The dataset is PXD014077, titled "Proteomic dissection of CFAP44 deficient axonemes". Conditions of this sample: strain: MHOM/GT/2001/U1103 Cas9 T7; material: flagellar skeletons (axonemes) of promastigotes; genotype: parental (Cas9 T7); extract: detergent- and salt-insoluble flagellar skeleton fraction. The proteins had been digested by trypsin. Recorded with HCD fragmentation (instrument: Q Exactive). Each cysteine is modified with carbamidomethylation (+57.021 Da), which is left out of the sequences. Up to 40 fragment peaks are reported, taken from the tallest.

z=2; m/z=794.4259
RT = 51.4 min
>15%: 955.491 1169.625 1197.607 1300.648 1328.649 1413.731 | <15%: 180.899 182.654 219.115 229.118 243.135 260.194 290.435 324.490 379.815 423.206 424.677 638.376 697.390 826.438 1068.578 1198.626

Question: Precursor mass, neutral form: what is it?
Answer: The value is 1586.837 Da, the product of (m/z − 1.00728) and 2.

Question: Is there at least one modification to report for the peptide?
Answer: No, none.

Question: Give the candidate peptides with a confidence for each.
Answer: LRAQVEEELEMLK [99%]

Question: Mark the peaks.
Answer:
260.194,y2
697.390,b6
826.438,b7
955.491,b8
1068.578,b9
1197.607,b10
1328.649,b11
1300.648,y11-H2O
229.118,int(VE)
243.135,int(EL)

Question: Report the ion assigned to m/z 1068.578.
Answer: The peak at m/z 1068.578 is b9: the first 9 residues (LRAQVEEEL), charge 1+.

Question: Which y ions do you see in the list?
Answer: y2.

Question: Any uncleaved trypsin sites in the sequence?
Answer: It contains 1, located after R2.